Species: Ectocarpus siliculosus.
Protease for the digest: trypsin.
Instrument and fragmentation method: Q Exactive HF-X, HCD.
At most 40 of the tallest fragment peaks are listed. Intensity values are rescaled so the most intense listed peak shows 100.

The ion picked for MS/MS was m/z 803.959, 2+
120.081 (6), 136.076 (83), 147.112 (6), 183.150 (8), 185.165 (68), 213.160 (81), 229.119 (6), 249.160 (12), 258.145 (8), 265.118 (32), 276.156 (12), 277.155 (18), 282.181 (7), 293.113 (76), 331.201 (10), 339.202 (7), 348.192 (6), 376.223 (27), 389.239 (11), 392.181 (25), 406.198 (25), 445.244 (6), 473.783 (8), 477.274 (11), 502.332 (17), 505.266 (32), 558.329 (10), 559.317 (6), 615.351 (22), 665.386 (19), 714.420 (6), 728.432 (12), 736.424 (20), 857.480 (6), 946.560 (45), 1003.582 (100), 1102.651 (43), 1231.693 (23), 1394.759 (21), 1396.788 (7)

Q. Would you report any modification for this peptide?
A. No, nothing to report.

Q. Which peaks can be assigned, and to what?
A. 136.076: imm Y | 147.112: y1+ | 185.165: a2+ | 213.160: b2+ | 229.119: internal EV | 249.160: internal LY-CO | 258.145: y2-H2O+ | 265.118: internal YE-CO | 276.156: y2+ | 277.155: internal LY | 282.181: internal PIA | 293.113: internal YE | 339.202: internal GPIA | 348.192: internal IAY | 376.223: b3+ | 389.239: y3+ | 392.181: internal YEV | 406.198: internal LYE | 445.244: internal PIAY | 473.783: y8++ | 477.274: a4+ | 505.266: b4+ | 558.329: internal PIAYL | 665.386: y5+ | 736.424: y6+ | 946.560: y8+ | 1003.582: y9+ | 1102.651: y10+ | 1231.693: y11+ | 1394.759: y12+

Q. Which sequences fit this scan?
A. {"VLYEVGPIAYLIEK": "99%"}

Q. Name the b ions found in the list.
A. b2, b3 and b4.

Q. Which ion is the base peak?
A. m/z 1003.582 is y9+: the last 9 residues (GPIAYLIEK), charge 1+.